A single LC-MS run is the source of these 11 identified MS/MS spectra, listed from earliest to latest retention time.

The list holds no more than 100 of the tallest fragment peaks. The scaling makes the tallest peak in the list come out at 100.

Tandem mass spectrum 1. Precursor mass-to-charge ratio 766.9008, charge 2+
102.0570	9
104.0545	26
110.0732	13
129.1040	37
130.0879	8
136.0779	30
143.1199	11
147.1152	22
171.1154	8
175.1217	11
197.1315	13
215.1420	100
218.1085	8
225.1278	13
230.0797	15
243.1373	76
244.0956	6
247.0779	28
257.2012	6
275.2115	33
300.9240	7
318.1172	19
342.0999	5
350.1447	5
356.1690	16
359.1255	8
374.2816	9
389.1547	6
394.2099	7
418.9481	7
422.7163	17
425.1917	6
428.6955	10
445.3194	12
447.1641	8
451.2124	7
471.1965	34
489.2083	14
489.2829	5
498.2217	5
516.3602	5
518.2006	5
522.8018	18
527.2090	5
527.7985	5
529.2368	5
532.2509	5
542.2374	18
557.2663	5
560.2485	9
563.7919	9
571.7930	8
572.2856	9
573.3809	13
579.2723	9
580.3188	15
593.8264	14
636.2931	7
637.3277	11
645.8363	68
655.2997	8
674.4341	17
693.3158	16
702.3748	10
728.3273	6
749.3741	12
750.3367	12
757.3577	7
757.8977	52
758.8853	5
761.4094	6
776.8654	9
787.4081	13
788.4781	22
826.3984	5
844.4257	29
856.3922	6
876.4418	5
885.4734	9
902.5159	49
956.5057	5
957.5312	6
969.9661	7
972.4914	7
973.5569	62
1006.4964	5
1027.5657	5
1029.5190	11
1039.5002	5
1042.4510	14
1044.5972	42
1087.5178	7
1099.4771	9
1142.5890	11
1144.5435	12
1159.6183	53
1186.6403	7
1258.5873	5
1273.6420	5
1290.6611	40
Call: EIMDAANNTGAAVKK
How sure: 0.99
Chemical formula: C63H109N19O23S; Share of listed intensity explained: 67%; Neutral mass: 1531.787 Da; Stretches of unproven order: none
Fragment matches: 147.1152 -> y1, 275.2115 -> y2, 374.2816 -> y3, 445.3194 -> y4, 516.3602 -> y5, 573.3809 -> y6, 674.4341 -> y7, 788.4781 -> y8, 902.5159 -> y9, 973.5569 -> y10, 1044.5972 -> y11, 522.8018 -> y11^2+, 1159.6183 -> y12, 580.3188 -> y12^2+, 1290.6611 -> y13, 645.8363 -> y13^2+, 702.3748 -> y14^2+, 243.1373 -> b2, 489.2083 -> b4, 560.2485 -> b5, 1258.5873 -> b13, 129.1040 -> y1-18, 130.0879 -> y1-17, 257.2012 -> y2-18, 1027.5657 -> y11-17, 1142.5890 -> y12-17, 571.7930 -> y12-17^2+, 1273.6420 -> y13-17, 637.3277 -> y13-17^2+, 225.1278 -> b2-18, 356.1690 -> b3-18, 471.1965 -> b4-18, 542.2374 -> b5-18, 102.0570 -> a1, 215.1420 -> a2, 532.2509 -> a5, 757.8977 -> precursor-18^2+, 143.1199 -> internal AV-28, 171.1154 -> internal AV, 247.0779 -> internal MD, 318.1172 -> internal MDA, 389.1547 -> internal MDAA, 104.0545 -> immonium M

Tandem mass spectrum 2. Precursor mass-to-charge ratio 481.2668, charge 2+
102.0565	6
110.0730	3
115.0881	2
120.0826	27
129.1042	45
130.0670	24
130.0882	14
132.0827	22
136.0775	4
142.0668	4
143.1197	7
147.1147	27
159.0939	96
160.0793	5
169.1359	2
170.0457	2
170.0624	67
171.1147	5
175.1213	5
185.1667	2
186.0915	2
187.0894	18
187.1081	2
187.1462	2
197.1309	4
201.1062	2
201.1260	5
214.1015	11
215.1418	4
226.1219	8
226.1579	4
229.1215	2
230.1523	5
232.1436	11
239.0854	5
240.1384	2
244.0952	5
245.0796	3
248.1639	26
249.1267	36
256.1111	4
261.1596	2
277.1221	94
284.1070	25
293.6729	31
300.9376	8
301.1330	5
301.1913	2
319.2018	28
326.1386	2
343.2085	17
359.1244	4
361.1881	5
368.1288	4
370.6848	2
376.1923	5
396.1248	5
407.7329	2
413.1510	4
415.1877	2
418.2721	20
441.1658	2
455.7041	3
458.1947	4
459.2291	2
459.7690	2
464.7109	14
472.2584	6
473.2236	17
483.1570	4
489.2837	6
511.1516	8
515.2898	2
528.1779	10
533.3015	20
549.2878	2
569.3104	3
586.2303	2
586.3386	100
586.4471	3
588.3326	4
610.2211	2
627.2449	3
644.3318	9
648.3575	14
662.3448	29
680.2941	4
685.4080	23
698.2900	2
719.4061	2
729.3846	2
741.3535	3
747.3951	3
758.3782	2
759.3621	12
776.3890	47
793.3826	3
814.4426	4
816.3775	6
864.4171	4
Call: FEVPKEGR
How sure: 0.99
Chemical formula: C43H68N12O13; Share of listed intensity explained: 32%; Neutral mass: 960.519 Da; Stretches of unproven order: none
Fragment matches: 175.1213 -> y1, 232.1436 -> y2, 361.1881 -> y3, 489.2837 -> y4, 586.3386 -> y5, 293.6729 -> y5^2+, 685.4080 -> y6, 343.2085 -> y6^2+, 407.7329 -> y7^2+, 277.1221 -> b2, 376.1923 -> b3, 569.3104 -> y5-17, 249.1267 -> a2, 472.2584 -> precursor-18^2+, 102.0565 -> immonium E, 120.0826 -> immonium F
Likely co-fragmented peptide: WNEDVATK/2 at m/z 481.74, with 147.1147 -> y1, 248.1639 -> y2, 301.1330 -> b2, 319.2018 -> y3, 418.2721 -> y4, 533.3015 -> y5, 662.3448 -> y6, 776.3890 -> y7

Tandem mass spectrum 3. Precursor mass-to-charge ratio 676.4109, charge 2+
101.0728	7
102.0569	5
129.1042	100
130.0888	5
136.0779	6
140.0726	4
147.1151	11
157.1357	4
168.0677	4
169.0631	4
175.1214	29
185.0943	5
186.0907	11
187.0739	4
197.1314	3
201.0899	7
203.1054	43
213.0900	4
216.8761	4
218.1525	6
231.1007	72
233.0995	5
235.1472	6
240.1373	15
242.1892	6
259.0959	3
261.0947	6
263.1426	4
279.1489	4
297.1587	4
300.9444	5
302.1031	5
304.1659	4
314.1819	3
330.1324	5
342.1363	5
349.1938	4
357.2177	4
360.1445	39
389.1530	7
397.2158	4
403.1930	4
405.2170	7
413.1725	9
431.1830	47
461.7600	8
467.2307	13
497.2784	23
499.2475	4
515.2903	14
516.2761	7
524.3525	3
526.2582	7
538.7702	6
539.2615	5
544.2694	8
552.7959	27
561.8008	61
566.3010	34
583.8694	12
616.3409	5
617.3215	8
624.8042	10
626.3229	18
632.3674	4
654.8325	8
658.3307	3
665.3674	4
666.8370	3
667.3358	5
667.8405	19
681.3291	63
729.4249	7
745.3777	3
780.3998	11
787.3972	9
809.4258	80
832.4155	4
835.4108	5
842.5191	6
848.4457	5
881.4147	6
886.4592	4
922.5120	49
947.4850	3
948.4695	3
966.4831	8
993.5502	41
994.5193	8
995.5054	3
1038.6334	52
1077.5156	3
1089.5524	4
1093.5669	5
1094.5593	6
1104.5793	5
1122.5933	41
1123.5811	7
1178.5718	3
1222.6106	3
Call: GQKPVILTPEAAK
How sure: 0.90
Chemical formula: C61H106N16O18; Share of listed intensity explained: 20%; Neutral mass: 1350.807 Da; Stretches of unproven order: G1-Q2, P4-I6, P9-A11
Fragment matches: 147.1151 -> y1, 218.1525 -> y2, 515.2903 -> y5, 616.3409 -> y6, 729.4249 -> y7, 1038.6334 -> y10, 583.8694 -> y11^2+, 186.0907 -> b2, 129.1042 -> y1-18, 130.0888 -> y1-17, 497.2784 -> y5-18, 169.0631 -> b2-17, 297.1587 -> b3-17, 101.0728 -> immonium Q, 102.0569 -> immonium E
Likely co-fragmented peptide: TEEALKDVYER/2 at m/z 676.85, with 175.1214 -> y1, 231.1007 -> b2, 304.1659 -> y2, 360.1445 -> b3, 431.1830 -> b4, 467.2307 -> y3, 544.2694 -> b5, 566.3010 -> y4, 681.3291 -> y5, 787.3972 -> b7, 809.4258 -> y6, 886.4592 -> b8, 922.5120 -> y7, 993.5502 -> y8, 1122.5933 -> y9, 1178.5718 -> b10

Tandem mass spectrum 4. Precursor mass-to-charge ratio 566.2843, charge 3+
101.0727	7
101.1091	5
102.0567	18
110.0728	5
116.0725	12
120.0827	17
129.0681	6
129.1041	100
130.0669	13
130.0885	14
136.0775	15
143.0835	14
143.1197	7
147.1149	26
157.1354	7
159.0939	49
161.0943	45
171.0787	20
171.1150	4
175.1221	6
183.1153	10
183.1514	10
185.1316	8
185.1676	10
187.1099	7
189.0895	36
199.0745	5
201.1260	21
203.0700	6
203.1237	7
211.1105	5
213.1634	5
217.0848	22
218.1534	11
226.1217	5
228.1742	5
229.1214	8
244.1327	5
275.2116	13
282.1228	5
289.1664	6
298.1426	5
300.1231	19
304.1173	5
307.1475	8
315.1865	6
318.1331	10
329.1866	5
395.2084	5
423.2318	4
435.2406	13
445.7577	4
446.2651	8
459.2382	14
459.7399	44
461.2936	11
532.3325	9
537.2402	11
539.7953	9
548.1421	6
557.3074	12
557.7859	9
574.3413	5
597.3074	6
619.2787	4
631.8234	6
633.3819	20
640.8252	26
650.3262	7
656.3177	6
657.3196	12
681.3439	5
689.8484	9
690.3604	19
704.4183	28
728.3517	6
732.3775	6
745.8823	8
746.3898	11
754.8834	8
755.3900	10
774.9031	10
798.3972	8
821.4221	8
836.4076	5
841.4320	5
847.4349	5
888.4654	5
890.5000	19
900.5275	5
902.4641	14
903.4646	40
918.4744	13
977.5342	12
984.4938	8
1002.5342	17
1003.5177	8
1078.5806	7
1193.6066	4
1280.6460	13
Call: TSEVSDTSWATAWKK
How sure: 0.99
Chemical formula: C75H113N19O26; Share of listed intensity explained: 50%; Organism: Carnobacterium divergens; Neutral mass: 1695.831 Da; Stretches of unproven order: none
Fragment matches: 147.1149 -> y1, 275.2116 -> y2, 461.2936 -> y3, 532.3325 -> y4, 633.3819 -> y5, 704.4183 -> y6, 890.5000 -> y7, 445.7577 -> y7^2+, 977.5342 -> y8, 1078.5806 -> y9, 539.7953 -> y9^2+, 1193.6066 -> y10, 597.3074 -> y10^2+, 1280.6460 -> y11, 640.8252 -> y11^2+, 690.3604 -> y12^2+, 754.8834 -> y13^2+, 798.3972 -> y14^2+, 189.0895 -> b2, 318.1331 -> b3, 129.1041 -> y1-18, 130.0885 -> y1-17, 631.8234 -> y11-18^2+, 745.8823 -> y13-18^2+, 171.0787 -> b2-18, 300.1231 -> b3-18, 161.0943 -> a2, 226.1217 -> internal ATA-18, 244.1327 -> internal ATA, 304.1173 -> internal SDT, 101.1091 -> immonium K, 102.0567 -> immonium E, 159.0939 -> immonium W, 746.3898 -> y13-18^2+ isotope, 755.3900 -> y13^2+ isotope

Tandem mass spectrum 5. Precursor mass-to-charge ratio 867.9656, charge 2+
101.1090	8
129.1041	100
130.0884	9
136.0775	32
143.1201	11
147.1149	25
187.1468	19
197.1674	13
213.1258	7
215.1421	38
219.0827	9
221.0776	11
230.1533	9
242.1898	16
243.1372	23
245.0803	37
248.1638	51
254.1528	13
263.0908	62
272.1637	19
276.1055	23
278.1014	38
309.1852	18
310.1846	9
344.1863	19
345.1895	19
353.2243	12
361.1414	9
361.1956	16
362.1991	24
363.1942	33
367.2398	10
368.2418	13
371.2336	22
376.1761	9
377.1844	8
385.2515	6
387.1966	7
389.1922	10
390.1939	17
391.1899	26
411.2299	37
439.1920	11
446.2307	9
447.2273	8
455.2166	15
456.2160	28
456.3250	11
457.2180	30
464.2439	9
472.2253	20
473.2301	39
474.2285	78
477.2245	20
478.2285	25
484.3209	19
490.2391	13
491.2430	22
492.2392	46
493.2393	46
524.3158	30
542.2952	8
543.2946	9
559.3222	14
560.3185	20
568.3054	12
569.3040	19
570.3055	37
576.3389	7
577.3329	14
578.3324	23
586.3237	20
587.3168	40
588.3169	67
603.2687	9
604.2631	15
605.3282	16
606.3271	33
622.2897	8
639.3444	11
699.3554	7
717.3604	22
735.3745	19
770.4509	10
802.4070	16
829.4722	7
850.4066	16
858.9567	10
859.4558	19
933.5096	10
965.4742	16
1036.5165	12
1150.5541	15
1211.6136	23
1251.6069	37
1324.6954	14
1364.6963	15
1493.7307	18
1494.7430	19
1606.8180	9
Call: KLEITNAYYDIYTK
How sure: 0.99
Chemical formula: C81H123N17O25; Share of listed intensity explained: 35%; Organism: Carnobacterium divergens; Neutral mass: 1733.917 Da; Stretches of unproven order: none
Fragment matches: 147.1149 -> y1, 248.1638 -> y2, 411.2299 -> y3, 524.3158 -> y4, 639.3444 -> y5, 802.4070 -> y6, 965.4742 -> y7, 1036.5165 -> y8, 1150.5541 -> y9, 1251.6069 -> y10, 1364.6963 -> y11, 1493.7307 -> y12, 1606.8180 -> y13, 242.1898 -> b2, 371.2336 -> b3, 484.3209 -> b4, 770.4509 -> b7, 933.5096 -> b8, 1211.6136 -> b10, 1324.6954 -> b11, 129.1041 -> y1-18, 130.0884 -> y1-17, 230.1533 -> y2-18, 353.2243 -> b3-18, 735.3745 -> b12-18^2+, 101.1090 -> a1, 456.3250 -> a4, 858.9567 -> precursor-18^2+, 859.4558 -> precursor-17^2+, 344.1863 -> internal EIT, 493.2393 -> internal DIYT, 136.0775 -> immonium Y, 1494.7430 -> y12 isotope

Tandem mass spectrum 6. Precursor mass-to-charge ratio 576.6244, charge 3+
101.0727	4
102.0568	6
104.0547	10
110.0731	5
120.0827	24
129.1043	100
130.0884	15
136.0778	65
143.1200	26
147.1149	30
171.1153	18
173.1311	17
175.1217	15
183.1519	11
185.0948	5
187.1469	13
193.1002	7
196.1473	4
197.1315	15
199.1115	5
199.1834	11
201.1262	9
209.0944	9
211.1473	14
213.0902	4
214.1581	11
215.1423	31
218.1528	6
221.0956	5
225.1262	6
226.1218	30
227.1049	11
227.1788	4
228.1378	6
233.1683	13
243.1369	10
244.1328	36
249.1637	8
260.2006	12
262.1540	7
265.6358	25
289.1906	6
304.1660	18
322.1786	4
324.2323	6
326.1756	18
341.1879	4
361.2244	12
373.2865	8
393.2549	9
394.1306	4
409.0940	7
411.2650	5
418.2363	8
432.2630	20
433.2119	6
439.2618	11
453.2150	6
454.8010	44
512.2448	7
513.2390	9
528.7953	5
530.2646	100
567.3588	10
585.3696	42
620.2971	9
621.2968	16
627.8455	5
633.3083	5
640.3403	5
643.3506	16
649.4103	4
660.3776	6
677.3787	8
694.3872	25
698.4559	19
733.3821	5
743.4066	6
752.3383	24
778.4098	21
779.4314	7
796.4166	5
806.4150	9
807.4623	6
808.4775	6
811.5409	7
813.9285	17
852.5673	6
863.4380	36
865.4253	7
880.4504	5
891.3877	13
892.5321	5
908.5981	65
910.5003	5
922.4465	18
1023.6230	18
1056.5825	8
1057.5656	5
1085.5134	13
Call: KVDYDMIGYLPEER
How sure: 0.98
Chemical formula: C77H118N18O25S; Share of listed intensity explained: 30%; Neutral mass: 1726.851 Da; Stretches of unproven order: K1-D5
Fragment matches: 175.1217 -> y1, 304.1660 -> y2, 433.2119 -> y3, 530.2646 -> y4, 265.6358 -> y4^2+, 643.3506 -> y5, 322.1786 -> y5^2+, 806.4150 -> y6, 863.4380 -> y7, 621.2968 -> b5, 752.3383 -> b6, 865.4253 -> b7, 922.4465 -> b8, 1085.5134 -> b9, 513.2390 -> y4-17, 211.1473 -> b2-17, 326.1756 -> b3-17, 453.2150 -> b8-17^2+, 394.1306 -> internal DYD, 102.0568 -> immonium E, 104.0547 -> immonium M, 136.0778 -> immonium Y
Likely co-fragmented peptide: KDPIIPDLIK/2 at m/z 576.36, with 147.1149 -> y1, 244.1328 -> b2, 260.2006 -> y2, 341.1879 -> b3, 373.2865 -> y3, 567.3588 -> b5, 585.3696 -> y5, 698.4559 -> y6, 811.5409 -> y7, 892.5321 -> b8, 908.5981 -> y8, 1023.6230 -> y9

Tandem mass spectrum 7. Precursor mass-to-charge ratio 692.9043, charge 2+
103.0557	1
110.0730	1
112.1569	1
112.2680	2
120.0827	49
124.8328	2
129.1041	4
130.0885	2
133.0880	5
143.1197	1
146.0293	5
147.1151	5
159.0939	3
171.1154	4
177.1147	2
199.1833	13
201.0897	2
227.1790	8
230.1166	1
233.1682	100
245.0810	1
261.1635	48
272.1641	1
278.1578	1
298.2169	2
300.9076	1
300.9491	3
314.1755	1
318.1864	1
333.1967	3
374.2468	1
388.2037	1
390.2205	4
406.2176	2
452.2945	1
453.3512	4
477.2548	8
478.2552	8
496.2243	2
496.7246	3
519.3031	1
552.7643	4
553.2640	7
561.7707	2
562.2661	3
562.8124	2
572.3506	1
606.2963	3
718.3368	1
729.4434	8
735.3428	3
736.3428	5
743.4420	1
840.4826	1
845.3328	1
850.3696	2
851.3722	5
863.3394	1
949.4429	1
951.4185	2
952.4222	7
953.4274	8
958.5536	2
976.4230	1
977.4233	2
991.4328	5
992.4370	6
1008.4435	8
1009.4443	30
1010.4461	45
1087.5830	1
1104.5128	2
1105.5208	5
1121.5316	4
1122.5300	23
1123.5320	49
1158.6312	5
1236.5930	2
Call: ILAETQPLIQMK
How sure: 0.90
Chemical formula: C62H109N15O18S; Share of listed intensity explained: 10%; Organism: Carnobacterium divergens; Neutral mass: 1383.794 Da; Stretches of unproven order: T5-Q6, P7-L8
Fragment matches: 147.1151 -> y1, 278.1578 -> y2, 406.2176 -> y3, 519.3031 -> y4, 729.4434 -> y6, 958.5536 -> y8, 1158.6312 -> y10, 227.1790 -> b2, 298.2169 -> b3, 129.1041 -> y1-18, 130.0885 -> y1-17, 388.2037 -> y3-18, 840.4826 -> y7-17, 199.1833 -> a2
Likely co-fragmented peptide: FIIGTDEESGWK/2 at m/z 691.34, with 261.1635 -> b2, 333.1967 -> y2, 374.2468 -> b3, 390.2205 -> y3, 477.2548 -> y4, 606.2963 -> y5, 735.3428 -> y6, 850.3696 -> y7, 951.4185 -> y8, 1008.4435 -> y9, 1121.5316 -> y10

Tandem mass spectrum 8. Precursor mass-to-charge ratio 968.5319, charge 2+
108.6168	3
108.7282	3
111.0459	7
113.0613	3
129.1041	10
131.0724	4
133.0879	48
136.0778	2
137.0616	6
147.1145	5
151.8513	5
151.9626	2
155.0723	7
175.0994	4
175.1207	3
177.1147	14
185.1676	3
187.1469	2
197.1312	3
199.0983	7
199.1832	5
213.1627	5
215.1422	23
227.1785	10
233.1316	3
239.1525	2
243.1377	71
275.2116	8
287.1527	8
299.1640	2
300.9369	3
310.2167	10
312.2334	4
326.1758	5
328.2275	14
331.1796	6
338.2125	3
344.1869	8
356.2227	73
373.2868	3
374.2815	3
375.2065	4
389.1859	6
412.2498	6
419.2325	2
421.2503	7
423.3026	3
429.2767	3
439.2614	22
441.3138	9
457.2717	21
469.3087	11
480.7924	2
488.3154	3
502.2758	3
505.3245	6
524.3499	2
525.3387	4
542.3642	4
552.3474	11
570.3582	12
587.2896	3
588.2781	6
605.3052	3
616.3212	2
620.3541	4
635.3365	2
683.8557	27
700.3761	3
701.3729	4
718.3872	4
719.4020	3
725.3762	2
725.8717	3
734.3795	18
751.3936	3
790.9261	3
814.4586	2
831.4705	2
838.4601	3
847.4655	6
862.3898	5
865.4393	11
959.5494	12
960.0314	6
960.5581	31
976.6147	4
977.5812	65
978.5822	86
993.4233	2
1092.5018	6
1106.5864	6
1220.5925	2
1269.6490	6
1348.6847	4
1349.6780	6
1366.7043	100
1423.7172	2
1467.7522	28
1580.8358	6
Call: IELLTPYQINMDMVKK
How sure: 0.99
Chemical formula: C87H146N20O25S2; Share of listed intensity explained: 53%; Organism: Carnobacterium divergens; Neutral mass: 1935.049 Da; Stretches of unproven order: I1-E2, Q8-I9
Fragment matches: 147.1145 -> y1, 275.2116 -> y2, 374.2815 -> y3, 505.3245 -> y4, 620.3541 -> y5, 751.3936 -> y6, 865.4393 -> y7, 1106.5864 -> y9, 1269.6490 -> y10, 1366.7043 -> y11, 683.8557 -> y11^2+, 1467.7522 -> y12, 734.3795 -> y12^2+, 1580.8358 -> y13, 790.9261 -> y13^2+, 847.4655 -> y14^2+, 243.1377 -> b2, 356.2227 -> b3, 469.3087 -> b4, 570.3582 -> b5, 129.1041 -> y1-18, 1348.6847 -> y11-18, 1349.6780 -> y11-17, 725.3762 -> y12-18^2+, 725.8717 -> y12-17^2+, 838.4601 -> y14-18^2+, 338.2125 -> b3-18, 552.3474 -> b5-18, 215.1422 -> a2, 328.2275 -> a3, 441.3138 -> a4, 542.3642 -> a5, 199.1832 -> internal LL-28, 227.1785 -> internal LL, 389.1859 -> internal PYQ, 457.2717 -> internal ELLT, 502.2758 -> internal PYQI, 616.3212 -> internal PYQIN, 136.0778 -> immonium Y

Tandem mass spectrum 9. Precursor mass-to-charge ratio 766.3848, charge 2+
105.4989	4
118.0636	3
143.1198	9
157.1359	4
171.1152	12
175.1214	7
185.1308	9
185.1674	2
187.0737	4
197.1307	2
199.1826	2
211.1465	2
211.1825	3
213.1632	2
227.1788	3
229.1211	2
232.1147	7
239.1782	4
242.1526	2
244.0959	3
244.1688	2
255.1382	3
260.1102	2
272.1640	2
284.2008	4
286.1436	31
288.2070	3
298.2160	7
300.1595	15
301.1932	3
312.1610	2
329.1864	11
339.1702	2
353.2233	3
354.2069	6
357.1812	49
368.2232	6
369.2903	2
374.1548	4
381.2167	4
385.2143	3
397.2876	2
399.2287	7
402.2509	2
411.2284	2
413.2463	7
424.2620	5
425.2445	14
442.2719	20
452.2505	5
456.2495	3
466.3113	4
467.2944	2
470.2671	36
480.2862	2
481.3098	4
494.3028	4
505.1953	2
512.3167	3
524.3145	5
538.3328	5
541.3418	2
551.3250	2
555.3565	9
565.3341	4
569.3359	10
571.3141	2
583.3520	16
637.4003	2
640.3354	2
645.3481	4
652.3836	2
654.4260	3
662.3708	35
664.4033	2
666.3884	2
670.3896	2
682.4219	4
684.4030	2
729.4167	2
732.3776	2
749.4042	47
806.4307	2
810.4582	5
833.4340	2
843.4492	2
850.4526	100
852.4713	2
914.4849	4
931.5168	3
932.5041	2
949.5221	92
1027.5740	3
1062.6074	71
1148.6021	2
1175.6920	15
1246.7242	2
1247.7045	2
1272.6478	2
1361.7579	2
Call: C[+57.0215]VNMIADLWNAPK
How sure: 0.90
Chemical formula: C67H106N18O19S2; Share of listed intensity explained: 3%; Neutral mass: 1530.755 Da; Stretches of unproven order: C1-V2, D7-A11, P12-K13
Fragment matches: 244.1688 -> y2, 843.4492 -> y7, 914.4849 -> y8, 1027.5740 -> y9, 1272.6478 -> y11, 260.1102 -> b2, 374.1548 -> b3, 505.1953 -> b4, 232.1147 -> a2
Likely co-fragmented peptide: GLDALLVTSPYNLR/2 at m/z 766.44, with 171.1152 -> b2, 175.1214 -> y1, 286.1436 -> b3, 288.2070 -> y2, 357.1812 -> b4, 402.2509 -> y3, 470.2671 -> b5, 583.3520 -> b6, 662.3708 -> y5, 682.4219 -> b7, 749.4042 -> y6, 850.4526 -> y7, 949.5221 -> y8, 1062.6074 -> y9, 1175.6920 -> y10, 1361.7579 -> y12

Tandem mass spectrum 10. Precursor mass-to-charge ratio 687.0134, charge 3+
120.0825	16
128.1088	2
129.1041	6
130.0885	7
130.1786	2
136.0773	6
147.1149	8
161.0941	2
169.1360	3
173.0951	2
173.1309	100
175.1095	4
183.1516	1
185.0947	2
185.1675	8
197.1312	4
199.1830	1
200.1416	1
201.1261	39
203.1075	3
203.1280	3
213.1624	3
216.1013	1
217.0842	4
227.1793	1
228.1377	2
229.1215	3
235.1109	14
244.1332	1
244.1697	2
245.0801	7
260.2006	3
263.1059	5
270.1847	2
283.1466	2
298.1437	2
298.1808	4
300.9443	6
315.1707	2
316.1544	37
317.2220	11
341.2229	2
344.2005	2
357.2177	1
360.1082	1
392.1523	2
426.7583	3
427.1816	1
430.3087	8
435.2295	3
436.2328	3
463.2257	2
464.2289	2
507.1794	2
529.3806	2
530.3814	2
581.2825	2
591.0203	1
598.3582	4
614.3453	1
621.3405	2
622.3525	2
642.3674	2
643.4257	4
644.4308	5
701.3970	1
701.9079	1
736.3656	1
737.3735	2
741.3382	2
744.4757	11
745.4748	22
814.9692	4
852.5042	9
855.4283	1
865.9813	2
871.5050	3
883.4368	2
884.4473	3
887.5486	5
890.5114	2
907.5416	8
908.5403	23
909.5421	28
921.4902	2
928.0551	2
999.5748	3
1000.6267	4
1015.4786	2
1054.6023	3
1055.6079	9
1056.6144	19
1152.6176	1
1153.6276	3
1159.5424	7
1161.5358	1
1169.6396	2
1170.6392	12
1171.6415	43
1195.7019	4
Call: DEFEDDIPVFPISAISHK
How sure: 0.90
Chemical formula: C94H139N21O31; Share of listed intensity explained: 12%; Organism: Carnobacterium divergens; Neutral mass: 2058.018 Da; Stretches of unproven order: D1-E2, E4-I7, P8-V9, P11-I12, S13-H17
Fragment matches: 147.1149 -> y1, 642.3674 -> y6, 852.5042 -> y8, 426.7583 -> y8^2+, 999.5748 -> y9, 1195.7019 -> y11, 598.3582 -> y11^2+, 245.0801 -> b2, 392.1523 -> b3, 129.1041 -> y1-18, 130.0885 -> y1-17, 217.0842 -> a2, 120.0825 -> immonium F

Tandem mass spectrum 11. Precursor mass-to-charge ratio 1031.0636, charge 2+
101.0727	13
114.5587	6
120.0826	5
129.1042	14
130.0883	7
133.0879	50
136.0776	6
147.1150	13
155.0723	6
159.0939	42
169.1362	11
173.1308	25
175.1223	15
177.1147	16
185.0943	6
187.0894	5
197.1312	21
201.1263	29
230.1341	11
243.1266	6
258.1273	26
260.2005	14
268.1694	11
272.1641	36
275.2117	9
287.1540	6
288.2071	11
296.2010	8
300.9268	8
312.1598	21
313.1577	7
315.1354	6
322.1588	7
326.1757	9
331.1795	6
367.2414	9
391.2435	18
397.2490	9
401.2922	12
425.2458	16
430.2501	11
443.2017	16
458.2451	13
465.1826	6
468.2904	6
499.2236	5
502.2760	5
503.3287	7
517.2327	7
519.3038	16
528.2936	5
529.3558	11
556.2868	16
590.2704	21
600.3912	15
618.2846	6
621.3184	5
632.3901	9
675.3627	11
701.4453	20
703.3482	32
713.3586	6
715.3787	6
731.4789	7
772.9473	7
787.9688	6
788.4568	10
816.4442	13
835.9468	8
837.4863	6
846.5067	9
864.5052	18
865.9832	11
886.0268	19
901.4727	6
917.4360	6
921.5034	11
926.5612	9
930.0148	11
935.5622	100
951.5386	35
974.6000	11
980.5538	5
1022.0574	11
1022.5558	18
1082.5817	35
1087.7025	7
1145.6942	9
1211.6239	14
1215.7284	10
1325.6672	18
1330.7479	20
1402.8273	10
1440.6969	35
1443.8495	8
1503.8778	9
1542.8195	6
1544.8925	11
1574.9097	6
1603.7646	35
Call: TTQGETIDQLKDVIQMIK
How sure: 0.99
Chemical formula: C88H153N23O31S; Share of listed intensity explained: 21%; Organism: Carnobacterium divergens; Neutral mass: 2060.113 Da; Stretches of unproven order: G4-E5, Q9-V13
Fragment matches: 147.1150 -> y1, 260.2005 -> y2, 391.2435 -> y3, 519.3038 -> y4, 632.3901 -> y5, 1215.7284 -> y10, 1330.7479 -> y11, 1443.8495 -> y12, 1544.8925 -> y13, 772.9473 -> y13^2+, 865.9832 -> y15^2+, 930.0148 -> y16^2+, 517.2327 -> b5, 618.2846 -> b6, 715.3787 -> b13^2+, 1542.8195 -> b14, 835.9468 -> b15^2+, 901.4727 -> b16^2+, 129.1042 -> y1-18, 130.0883 -> y1-17, 502.2760 -> y4-17, 921.5034 -> y16-17^2+, 185.0943 -> b2-18, 313.1577 -> b3-18, 499.2236 -> b5-18, 713.3586 -> b7-18, 1022.0574 -> precursor-18^2+, 1022.5558 -> precursor-17^2+, 101.0727 -> immonium Q
Likely co-fragmented peptide: TVAWYDNEMSYTAQLIR/2 at m/z 1031.01, with 175.1223 -> y1, 201.1263 -> b2, 272.1641 -> b3, 288.2071 -> y2, 401.2922 -> y3, 458.2451 -> b4, 529.3558 -> y4, 600.3912 -> y5, 701.4453 -> y6, 864.5052 -> y7, 951.5386 -> y8, 1082.5817 -> y9, 1211.6239 -> y10, 1325.6672 -> y11, 1440.6969 -> y12, 1603.7646 -> y13

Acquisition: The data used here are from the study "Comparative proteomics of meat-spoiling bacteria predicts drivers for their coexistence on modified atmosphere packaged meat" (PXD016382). Protein cleavage by trypsin. Spectra were recorded on Q Exactive HF-X using HCD fragmentation.